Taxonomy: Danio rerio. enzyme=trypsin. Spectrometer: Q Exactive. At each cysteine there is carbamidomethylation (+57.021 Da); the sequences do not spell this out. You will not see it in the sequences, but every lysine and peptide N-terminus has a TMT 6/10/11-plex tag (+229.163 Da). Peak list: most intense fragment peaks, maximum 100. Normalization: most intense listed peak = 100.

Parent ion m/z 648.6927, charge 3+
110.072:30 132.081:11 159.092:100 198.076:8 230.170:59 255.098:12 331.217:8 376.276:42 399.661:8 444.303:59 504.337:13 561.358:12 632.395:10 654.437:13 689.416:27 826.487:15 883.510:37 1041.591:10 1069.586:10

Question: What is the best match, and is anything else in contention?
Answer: TIPIGDGWWGAGQK
Conf.: very strong

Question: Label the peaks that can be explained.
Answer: 376.276 -> y1 +K, 504.337 -> y2 +Q, 561.358 -> y3 +G, 632.395 -> y4 +A, 689.416 -> y5 +G, 331.217 -> b1 +T, 444.303 -> b2 +I, 654.437 -> b4 +PI, 826.487 -> b6 +GD, 883.510 -> b7 +G, 1069.586 -> b8 +W, 1041.591 -> a8, 159.092 -> imm W, 230.170 -> whole tag

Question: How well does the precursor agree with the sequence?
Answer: That is an error of -5.6 ppm, since the calculated m/z is 648.6963.

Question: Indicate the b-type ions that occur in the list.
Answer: b1, b2, b4, b6, b7 and b8.

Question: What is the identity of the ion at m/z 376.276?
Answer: m/z 376.276 is due to y1, that is, the last residue (K), charge 1+.

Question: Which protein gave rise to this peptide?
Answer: Epoxide hydrolase (ephx5, A0A8M9QAE5), residues 51 to 64.